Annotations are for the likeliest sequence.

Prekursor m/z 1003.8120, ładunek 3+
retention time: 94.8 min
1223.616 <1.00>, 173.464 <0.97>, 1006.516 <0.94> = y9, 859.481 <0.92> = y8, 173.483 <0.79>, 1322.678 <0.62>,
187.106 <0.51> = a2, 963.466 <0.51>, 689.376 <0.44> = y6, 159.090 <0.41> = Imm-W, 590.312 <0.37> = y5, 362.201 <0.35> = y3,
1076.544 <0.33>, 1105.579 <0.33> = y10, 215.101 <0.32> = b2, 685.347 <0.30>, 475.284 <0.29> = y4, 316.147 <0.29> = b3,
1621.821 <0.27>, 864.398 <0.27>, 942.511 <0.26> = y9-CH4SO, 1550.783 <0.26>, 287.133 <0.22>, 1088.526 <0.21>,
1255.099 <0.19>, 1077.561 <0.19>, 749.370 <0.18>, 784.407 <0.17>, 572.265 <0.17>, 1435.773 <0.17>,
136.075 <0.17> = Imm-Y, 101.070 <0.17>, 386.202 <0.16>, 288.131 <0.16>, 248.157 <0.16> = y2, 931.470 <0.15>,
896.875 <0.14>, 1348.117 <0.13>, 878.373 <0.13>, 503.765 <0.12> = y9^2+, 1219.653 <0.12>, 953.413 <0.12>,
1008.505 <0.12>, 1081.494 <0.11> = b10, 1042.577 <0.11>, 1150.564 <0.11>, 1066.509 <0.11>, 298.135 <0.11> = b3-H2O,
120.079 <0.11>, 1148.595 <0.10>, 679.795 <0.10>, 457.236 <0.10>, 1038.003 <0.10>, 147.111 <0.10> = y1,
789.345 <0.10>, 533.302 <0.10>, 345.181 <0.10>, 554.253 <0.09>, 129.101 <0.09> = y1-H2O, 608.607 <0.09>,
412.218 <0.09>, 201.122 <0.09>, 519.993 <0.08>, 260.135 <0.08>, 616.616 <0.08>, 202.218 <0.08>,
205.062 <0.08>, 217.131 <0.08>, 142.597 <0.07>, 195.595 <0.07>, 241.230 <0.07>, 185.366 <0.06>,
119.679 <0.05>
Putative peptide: DVTWNSGALHYSDDTELVM[Oxidation]GLVDLNTK
Confidence: highly likely, 90%
Mods: oxidation on M19
Formula: C130H201N33O47S
Mass error: +2.3 ppm
Share of listed intensity explained: 37%
Backbone bonds with an ion: 12 of 26
Protein match: Tryptophan 2,3-dioxygenase (TDO2, A0A498NRY6)
Protein's organism: Labeo rohita
Neutral mass: 3008.414 Da
Order not fixed by the main ion series: D1-V2, W4-H10, Y11-L17, G20-L21

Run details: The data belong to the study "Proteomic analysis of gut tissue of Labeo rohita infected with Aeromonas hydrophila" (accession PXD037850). The sample was prepared from Labeo rohita. Recorded for this sample: material: intestine tissue; treatment: vehicle (PBS injection); time: 48 hours post infection. Proteins were digested with trypsin. How were the spectra acquired? On Orbitrap Fusion, using HCD.